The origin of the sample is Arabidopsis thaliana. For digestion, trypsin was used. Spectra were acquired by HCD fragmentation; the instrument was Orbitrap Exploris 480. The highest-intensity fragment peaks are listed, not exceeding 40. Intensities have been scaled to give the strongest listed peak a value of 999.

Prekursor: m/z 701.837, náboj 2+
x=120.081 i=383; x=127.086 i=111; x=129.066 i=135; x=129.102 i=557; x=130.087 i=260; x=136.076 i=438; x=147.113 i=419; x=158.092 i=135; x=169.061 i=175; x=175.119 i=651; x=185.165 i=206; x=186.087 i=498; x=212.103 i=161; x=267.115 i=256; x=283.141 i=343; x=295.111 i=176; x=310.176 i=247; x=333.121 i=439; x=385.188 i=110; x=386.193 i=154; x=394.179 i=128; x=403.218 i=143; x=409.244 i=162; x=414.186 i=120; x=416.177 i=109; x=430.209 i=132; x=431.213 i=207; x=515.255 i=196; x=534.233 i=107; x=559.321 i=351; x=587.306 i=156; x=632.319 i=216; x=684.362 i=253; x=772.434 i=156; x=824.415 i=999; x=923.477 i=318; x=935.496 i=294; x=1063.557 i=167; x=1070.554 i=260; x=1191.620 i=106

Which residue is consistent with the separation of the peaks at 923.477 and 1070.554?
Measured gap 147.077 versus residue mass 147.068: a match to phenylalanine (F).

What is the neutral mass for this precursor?
Applying (m/z − 1.00728) × 2 yields 1401.659 Da.

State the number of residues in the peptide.
The peptide has 13 residues.

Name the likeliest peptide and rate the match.
GQM[Oxidation]FVGSGVDVYK, probability 0.99

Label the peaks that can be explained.
147.113 y(1) +K | 310.176 y(2) +Y | 409.244 y(3) +V | 824.415 y(8) | 923.477 y(9) +V | 1070.554 y(10) +F | 186.087 b(2) +GQ | 333.121 b(3) +M[Oxidation] | 129.102 y(1)-H2O | 130.087 y(1)-NH3 | 169.061 b(2)-NH3 | 158.092 a(2) | 267.115 int. M[Oxidation]F-CO | 295.111 int. M[Oxidation]F | 394.179 int. M[Oxidation]FV | 120.081 imm. F | 136.076 imm. Y

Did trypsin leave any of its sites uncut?
No missed sites.

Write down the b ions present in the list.
b2 and b3.

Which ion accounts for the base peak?
It is y(8) at m/z 824.415: the last 8 residues (GSGVDVYK), charge 1+.